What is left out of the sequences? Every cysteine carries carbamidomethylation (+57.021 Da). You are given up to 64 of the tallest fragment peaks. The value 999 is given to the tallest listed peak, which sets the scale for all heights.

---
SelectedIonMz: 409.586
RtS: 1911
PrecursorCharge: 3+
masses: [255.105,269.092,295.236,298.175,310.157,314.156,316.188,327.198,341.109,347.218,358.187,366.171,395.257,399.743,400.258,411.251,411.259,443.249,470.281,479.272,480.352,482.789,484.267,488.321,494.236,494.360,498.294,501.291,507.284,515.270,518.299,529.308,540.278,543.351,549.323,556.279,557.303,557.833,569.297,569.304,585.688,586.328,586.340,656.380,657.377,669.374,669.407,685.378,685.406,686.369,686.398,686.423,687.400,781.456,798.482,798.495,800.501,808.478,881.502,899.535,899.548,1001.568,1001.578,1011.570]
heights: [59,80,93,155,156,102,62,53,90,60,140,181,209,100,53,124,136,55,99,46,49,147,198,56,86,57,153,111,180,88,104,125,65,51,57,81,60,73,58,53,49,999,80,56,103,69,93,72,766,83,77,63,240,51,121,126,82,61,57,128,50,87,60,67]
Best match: ILTTIVGERPK
Certainty: secure
Also possible: none found
Modifications: none; Organism: Candidatus Lokiarchaeum; Neutral mass: 1225.736 Da; Stretches of unproven order: I1-T3, E8-K11
Annotated peaks: int(LTT-H2O) at 298.175; int(LTT) at 316.188; y7++ at 399.743; b4-H2O at 411.259; y4 at 529.308; y5-NH3 at 569.304; y5 at 586.328; y6 at 685.406; y7-NH3 at 781.456; y7 at 798.482; y8 at 899.535

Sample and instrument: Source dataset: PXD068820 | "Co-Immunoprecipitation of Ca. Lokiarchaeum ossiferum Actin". Source species: Candidatus Lokiarchaeum ossiferum. The sample: material: formaldehyde-crosslinked cell lysate; treatment: anti-Lokiactin antibody pull-down; extract: immunoprecipitation, on-bead digest. Proteins were cut into peptides with trypsin. MS/MS acquired on timsTOF HT.